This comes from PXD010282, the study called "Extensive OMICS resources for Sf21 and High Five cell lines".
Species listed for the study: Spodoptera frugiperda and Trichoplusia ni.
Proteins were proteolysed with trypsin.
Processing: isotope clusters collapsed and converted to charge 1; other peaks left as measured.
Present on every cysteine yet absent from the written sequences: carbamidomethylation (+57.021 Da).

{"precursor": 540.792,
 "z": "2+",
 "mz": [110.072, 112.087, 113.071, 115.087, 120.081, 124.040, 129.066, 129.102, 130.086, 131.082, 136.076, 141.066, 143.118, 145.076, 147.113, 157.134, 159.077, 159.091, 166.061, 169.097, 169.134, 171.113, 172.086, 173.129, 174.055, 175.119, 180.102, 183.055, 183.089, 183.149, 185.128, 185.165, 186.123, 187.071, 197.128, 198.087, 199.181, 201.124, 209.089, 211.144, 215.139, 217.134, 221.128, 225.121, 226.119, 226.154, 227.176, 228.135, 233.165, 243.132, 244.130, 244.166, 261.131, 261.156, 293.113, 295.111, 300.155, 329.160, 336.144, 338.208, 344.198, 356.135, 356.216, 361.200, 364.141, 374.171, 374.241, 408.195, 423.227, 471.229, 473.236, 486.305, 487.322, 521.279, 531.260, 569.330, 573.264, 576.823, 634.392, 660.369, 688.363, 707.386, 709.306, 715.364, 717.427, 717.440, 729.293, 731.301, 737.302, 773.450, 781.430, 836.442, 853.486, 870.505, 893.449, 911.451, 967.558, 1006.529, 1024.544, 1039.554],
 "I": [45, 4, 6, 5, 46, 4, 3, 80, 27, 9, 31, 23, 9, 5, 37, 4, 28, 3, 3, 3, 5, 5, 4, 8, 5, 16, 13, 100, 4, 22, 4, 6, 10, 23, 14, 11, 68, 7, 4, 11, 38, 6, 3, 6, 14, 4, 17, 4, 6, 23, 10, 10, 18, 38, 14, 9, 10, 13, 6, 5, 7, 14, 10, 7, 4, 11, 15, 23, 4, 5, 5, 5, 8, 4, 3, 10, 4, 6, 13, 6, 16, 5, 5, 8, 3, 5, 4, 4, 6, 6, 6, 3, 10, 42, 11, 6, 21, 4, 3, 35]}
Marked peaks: 120.081 is Imm-F; 129.102 is y1-H2O; 130.086 is y1-NH3; 147.113 is y1; 159.077 is a2; 187.071 is b2; 244.130 is y2-NH3; 244.166 is y4^2; 261.156 is y2; 300.155 is b3; 374.241 is y3; 408.195 is internal IM[Oxidation]F; 487.322 is y4; 521.279 is internal IM[Oxidation]FL; 634.392 is y5; 717.427 is y6-CH4SO; 781.430 is y6; 1006.529 is y8-NH3
Suggested sequence: GEIM[Oxidation]FLINK 0.99
Molecular formula: C49H81N11O14S | Calculated mass: 1079.5685 Da | Intensity explained: 29% | Residues whose order the peaks leave open: G1-E2